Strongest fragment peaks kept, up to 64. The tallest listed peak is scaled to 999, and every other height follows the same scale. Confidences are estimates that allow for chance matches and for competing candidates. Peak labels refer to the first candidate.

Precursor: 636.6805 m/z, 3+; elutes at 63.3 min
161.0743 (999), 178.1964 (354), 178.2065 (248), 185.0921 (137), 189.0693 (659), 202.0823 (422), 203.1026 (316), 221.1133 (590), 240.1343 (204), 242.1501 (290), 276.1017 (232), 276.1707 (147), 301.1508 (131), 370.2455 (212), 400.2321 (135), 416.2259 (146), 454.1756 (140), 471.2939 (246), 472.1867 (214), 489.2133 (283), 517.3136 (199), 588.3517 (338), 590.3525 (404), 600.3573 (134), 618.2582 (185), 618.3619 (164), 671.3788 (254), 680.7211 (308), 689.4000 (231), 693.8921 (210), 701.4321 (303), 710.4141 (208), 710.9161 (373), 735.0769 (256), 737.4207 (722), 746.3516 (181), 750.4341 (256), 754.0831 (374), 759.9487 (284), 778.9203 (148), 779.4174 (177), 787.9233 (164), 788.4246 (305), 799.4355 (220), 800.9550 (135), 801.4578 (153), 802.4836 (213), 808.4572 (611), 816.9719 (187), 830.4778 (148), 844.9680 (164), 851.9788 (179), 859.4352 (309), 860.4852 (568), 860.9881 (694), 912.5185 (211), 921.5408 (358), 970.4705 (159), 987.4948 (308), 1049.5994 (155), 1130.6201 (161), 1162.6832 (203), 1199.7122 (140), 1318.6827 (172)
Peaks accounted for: 221.1133 y2, 590.3525 y5, 737.4207 y6, 808.4572 y7, 921.5408 y8, 1049.5994 y9, 1162.6832 y10, 710.4141 y12 2+, 759.9487 y13 2+, 816.9719 y14 2+, 860.4852 y15 2+, 189.0693 b2, 276.1017 b3, 489.2133 b5, 618.2582 b6, 746.3516 b7, 859.4352 b8, 987.4948 b9, 1318.6827 b12, 787.9233 b14 2+, 203.1026 y2-H2O, 851.9788 y15-NH3 2+, 472.1867 b5-NH3, 970.4705 b9-NH3, 778.9203 b14-H2O 2+, 161.0743 a2, 202.0823 int SN, 242.1501 int IQ, 276.1707 int FK, 301.1508 int SNV, 370.2455 int KIQ, 471.2939 int KQIT, 517.3136 int FKQI, 779.4174 b14-H2O 2+ isotope, 788.4246 b14 2+ isotope, 860.9881 y15 2+ isotope
Interpretation: GMSNVEKIQLAFKQITT (prob. 99%)
Modifications: none | Share of listed intensity explained: 66% | Bond coverage: 13 of 16 | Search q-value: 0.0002 | Protein: Uncharacterized protein (LOC112291799, A0A2K1JIX3) | Taxon: Physcomitrium patens | Order not shown by the fragments: G1-M2, K13-Q14

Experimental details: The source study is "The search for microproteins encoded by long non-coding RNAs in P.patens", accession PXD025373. Sampled organism(s): Physcomitrium patens. The sample: material: gametophore; extract: endogenous peptides. Proteolytic digestion was not part of the sample preparation. The instrument was Q Exactive HF, and the fragmentation method was HCD.